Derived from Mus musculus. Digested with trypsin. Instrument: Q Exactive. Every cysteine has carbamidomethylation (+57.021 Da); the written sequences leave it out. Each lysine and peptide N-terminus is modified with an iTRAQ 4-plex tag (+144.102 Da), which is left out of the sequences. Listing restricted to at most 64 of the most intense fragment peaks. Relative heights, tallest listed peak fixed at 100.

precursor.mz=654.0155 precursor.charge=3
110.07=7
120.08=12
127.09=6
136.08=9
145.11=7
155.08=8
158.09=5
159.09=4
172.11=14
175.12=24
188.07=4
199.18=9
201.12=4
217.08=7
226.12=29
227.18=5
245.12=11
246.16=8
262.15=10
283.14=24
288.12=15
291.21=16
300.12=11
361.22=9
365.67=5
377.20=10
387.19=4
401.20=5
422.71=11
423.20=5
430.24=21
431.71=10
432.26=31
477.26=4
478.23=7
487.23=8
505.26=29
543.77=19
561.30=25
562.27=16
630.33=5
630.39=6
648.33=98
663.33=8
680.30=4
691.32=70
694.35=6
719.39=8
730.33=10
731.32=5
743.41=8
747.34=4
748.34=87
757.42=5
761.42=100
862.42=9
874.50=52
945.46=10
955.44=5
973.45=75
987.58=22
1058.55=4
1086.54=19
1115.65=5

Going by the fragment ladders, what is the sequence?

For the precursor at m/z 654.0155 in charge state 3+, the neutral mass is 1959.025 Da.

y ladder (C-terminus first), start = water + proton (19.018):
y1 175.12: +156.10 = R
y2 262.15: +87.03 = S
y3 361.22: +99.07 = V
y4 432.26: +71.04 = A
y5 561.30: +129.04 = E
y6 648.33: +87.03 = S
y7 761.42: +113.09 = L/I
y8 874.50: +113.08 = L/I
y9 987.58: +113.08 = L/I
y10 1115.65: +128.07 = Q
From: last y ion; to: whole peptide (MH+); difference: 844.38 = a gap of unknown composition

b series (read from the N-terminus; start 1.007, a proton):
b1 246.16: +245.15 = T with the terminal +144.10
b2 377.20: +131.04 = M
b3 505.26: +128.06 = Q
b4 562.27: +57.01 = G
b5 691.32: +129.05 = E
b6 748.34: +57.02 = G
b8 973.45: +225.11 = a gap that fits P + Q (order open)
b9 1086.54: +113.09 = L/I

Between the cleavages of b 748.34 and y 1115.65, by the precursor mass: 97.05 = P

Record: peptide TMQGEGPQLLLSEAVSR, matched; mass 1959.022 Da, calculated. Telling L from I takes more than these masses.

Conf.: 99%
Peaks accounted for:
175.12,y1
262.15,y2
361.22,y3
432.26,y4
561.30,y5
648.33,y6
761.42,y7
874.50,y8
987.58,y9
1115.65,y10
246.16,b1
377.20,b2
505.26,b3
562.27,b4
691.32,b5
748.34,b6
973.45,b8
1086.54,b9
158.09,y1-NH3
245.12,y2-NH3
172.11,y3-H2O(2+)
630.33,y6-H2O
743.41,y7-H2O
719.39,y14-H2O(2+)
730.33,b6-H2O
731.32,b6-NH3
955.44,b8-H2O
477.26,a3
663.33,a5
945.46,a8
1058.55,a9
127.09,GP-CO internal
155.08,GP internal
199.18,LL-CO internal
201.12,LS internal
217.08,SE internal
226.12,PQ internal
227.18,LL internal
283.14,GPQ internal
288.12,SEA internal
387.19,SEAV internal
401.20,LSEA internal
145.11,intact tag